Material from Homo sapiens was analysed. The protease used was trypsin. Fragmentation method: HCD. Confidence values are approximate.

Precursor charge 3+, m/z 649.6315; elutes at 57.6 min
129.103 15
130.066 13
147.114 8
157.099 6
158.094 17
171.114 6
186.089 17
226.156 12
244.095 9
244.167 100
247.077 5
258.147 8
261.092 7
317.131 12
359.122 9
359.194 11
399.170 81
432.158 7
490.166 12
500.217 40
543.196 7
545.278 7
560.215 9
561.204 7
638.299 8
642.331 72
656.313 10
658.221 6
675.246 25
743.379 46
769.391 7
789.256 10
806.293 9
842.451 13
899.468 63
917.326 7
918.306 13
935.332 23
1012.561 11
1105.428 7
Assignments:
- 147.114: y1 +K
- 244.167: y2 +P
- 359.194: y3 +D
- 545.278: y4 +W
- 642.331: y5 +P
- 743.379: y6 +T
- 842.451: y7 +V
- 899.468: y8 +G
- 1012.561: y9 +I
- 186.089: b2 +NA
- 317.131: b3 +M
- 432.158: b4 +N[Deamidated]
- 560.215: b5 +Q
- 675.246: b6 +D
- 806.293: b7 +M
- 935.332: b8 +E
- 1105.428: b10 +IG
- 129.103: y1-H2O
- 226.156: y2-H2O
- 543.196: b5-NH3
- 658.221: b6-NH3
- 789.256: b7-NH3
- 917.326: b8-H2O
- 918.306: b8-NH3
- 158.094: a2
- 157.099: int GV
- 171.114: int IG
- 244.095: int N[Deamidated]Q
- 247.077: int MN[Deamidated]
- 258.147: int GVT
- 261.092: int ME
- 359.122: int N[Deamidated]QD
- 399.170: int PWD
- 490.166: int MN[Deamidated]QD
- 500.217: int TPWD
Suggested sequence: NAMN[Deamidated]QDMEIGVTPWDPK
Confidence: fairly high, 90%
Could also be: NAMNQ[Deamidated]DMEIGVTPWDPK - very low, 10%
The peaks do not settle the modification site.
Mods: deamidation on N4
Elemental formula: C83H127N21O29S2
Precursor error: +9.1 ppm
Share of listed intensity explained: 94%
Backbone bonds with an ion: 15 of 16
Taxon: Homo sapiens